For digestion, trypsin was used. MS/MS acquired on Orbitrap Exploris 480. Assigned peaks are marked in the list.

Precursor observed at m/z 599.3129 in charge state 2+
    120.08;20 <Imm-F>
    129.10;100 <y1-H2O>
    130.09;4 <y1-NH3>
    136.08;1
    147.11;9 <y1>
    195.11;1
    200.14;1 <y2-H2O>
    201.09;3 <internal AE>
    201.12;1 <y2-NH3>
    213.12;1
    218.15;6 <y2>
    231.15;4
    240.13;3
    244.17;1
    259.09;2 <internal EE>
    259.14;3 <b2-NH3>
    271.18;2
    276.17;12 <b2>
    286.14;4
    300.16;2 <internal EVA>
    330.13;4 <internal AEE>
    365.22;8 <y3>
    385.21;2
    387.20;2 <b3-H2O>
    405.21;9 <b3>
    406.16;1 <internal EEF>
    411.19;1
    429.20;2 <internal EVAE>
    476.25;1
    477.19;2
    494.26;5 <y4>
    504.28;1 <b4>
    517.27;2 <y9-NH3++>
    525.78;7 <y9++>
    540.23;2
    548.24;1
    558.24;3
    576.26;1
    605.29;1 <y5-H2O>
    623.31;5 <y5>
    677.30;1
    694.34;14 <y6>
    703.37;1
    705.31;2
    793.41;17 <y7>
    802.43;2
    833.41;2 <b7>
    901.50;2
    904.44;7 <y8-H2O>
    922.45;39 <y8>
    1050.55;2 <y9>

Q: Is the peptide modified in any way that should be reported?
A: The answer is no.

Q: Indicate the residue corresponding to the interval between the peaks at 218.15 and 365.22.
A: With a residue mass of 147.07, phenylalanine (F) matches the gap of 147.07.

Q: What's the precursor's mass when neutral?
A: Multiplying (m/z − 1.00728) by 2 gives a neutral mass of 1196.611 Da.

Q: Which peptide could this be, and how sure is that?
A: FKEVAEEFAK (confident)

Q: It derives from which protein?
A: Pyruvate synthase subunit PorA (Ferpe_1201, H9UCP6), residues 236 to 245.

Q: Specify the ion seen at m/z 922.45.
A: Ion y8 is the peak at m/z 922.45: the last 8 residues (EVAEEFAK), charge 1+.

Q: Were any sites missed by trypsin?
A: 1, located after K2.